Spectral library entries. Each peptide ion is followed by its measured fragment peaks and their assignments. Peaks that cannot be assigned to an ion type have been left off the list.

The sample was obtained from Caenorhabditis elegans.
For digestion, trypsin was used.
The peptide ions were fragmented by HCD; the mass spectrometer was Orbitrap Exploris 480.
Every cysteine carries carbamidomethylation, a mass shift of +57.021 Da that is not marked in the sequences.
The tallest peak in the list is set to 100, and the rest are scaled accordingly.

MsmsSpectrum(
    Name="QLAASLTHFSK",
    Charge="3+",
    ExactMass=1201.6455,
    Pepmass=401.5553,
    ions=[(120.080, 83, "imm F"), (129.101, 100, "y1-H2O"), (130.086, 38, "y1-NH3"), (131.081, 18, "int AS-CO"), (141.066, 23, "int AS-H2O"), (143.081, 40, "int AA"), (147.112, 73, "y1"), (157.132, 25, "int LA-CO"), (159.076, 26, "int AS"), (173.128, 57, "int SL-CO"), (185.128, 23, "int LA"), (201.123, 18, "int SL"), (214.154, 44, "a2"), (224.139, 27, "b2-H2O"), (234.145, 25, "y2"), (259.638, 28, "y4^2+"), (310.161, 22, "y5^2+"), (366.212, 22, "b4-H2O"), (381.210, 46, "y3"), (395.550, 65, "precursor-H2O^3+"), (410.218, 68, "y7^2+"), (445.737, 41, "y8^2+"), (453.246, 27, "b5-H2O"), (481.257, 26, "y9^2+"), (518.271, 55, "y4"), (619.318, 88, "y5"), (732.400, 32, "y6"), (819.428, 56, "y7")]
)
Posterior probability: 99%

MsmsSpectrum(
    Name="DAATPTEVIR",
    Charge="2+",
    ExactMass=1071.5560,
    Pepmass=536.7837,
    ions=[(159.076, 24, "a2"), (173.091, 12, "int AT"), (175.118, 19, "y1"), (187.070, 45, "b2"), (258.107, 29, "b3"), (357.710, 31, "y6^2+"), (359.152, 8, "b4"), (434.747, 14, "y8-H2O^2+"), (527.780, 11, "precursor-H2O^2+"), (528.273, 45, "precursor-NH3^2+"), (617.361, 11, "y5"), (714.410, 100, "y6"), (815.453, 24, "y7"), (886.494, 10, "y8")]
)
Posterior probability: 99%

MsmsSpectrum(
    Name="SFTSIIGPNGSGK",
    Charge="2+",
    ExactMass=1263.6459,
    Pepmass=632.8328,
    ions=[(120.080, 12, "imm F"), (129.102, 9, "y1-H2O"), (147.112, 7, "y1"), (173.127, 5, "int SI-CO"), (201.123, 7, "int SI"), (204.133, 5, "y2"), (207.112, 61, "a2"), (235.107, 37, "b2"), (318.144, 7, "b3-H2O"), (336.154, 10, "b3"), (348.184, 6, "y4"), (405.175, 29, "b4-H2O"), (423.185, 7, "b4"), (518.258, 15, "b5-H2O"), (559.281, 26, "y6"), (598.291, 7, "y7-H2O"), (599.280, 6, "y7-NH3"), (616.301, 100, "y7"), (623.823, 5, "precursor-H2O^2+"), (729.386, 82, "y8"), (842.466, 16, "y9"), (929.500, 21, "y10"), (1030.544, 24, "y11")]
)
Posterior probability: 99%